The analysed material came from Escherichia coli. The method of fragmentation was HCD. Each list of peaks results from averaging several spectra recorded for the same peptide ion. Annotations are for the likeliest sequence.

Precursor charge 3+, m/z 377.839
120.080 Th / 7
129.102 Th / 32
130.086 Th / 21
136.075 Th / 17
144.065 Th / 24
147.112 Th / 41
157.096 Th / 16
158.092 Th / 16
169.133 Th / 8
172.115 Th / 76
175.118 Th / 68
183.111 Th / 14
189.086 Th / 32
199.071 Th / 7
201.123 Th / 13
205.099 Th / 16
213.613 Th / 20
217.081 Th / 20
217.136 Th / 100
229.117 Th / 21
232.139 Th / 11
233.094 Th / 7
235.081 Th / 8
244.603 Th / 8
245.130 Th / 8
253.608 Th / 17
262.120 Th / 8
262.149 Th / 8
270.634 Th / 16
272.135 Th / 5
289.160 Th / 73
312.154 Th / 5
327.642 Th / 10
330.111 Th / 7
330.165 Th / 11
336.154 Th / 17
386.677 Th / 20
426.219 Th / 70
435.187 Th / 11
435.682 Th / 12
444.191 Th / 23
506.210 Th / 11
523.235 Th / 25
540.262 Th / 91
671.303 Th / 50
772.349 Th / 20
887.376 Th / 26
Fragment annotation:
y1-NH3+	158.092
y1+	175.118
int. DT-CO	189.086
int. DT-H2O	199.071
int. LD-CO	201.123
y4-NH3++	205.099
y4++	213.613
int. DT	217.081
a2+	217.136
int. LD	229.117
y2+	232.139
int. TM	233.094
b2+	245.130
y5-NH3++	262.120
y5++	270.634
y3-NH3+	272.135
y3+	289.160
int. LDT-H2O	312.154
y6-NH3++	327.642
int. LDT	330.165
y6++	336.154
y7++	386.677
y4+	426.219
y8-H2O++	435.187
y8-NH3++	435.682
y8++	444.191
y5-NH3+	523.235
y5+	540.262
y6+	671.303
y7+	772.349
y8+	887.376
Putative peptide: MLDTMNHGGR
Posterior probability: 99%
Modified residues: none; Formula: C44H74N16O15S2; Explained intensity: 73%; Protein's organism: Escherichia coli; Stretches of unproven order: M1-L2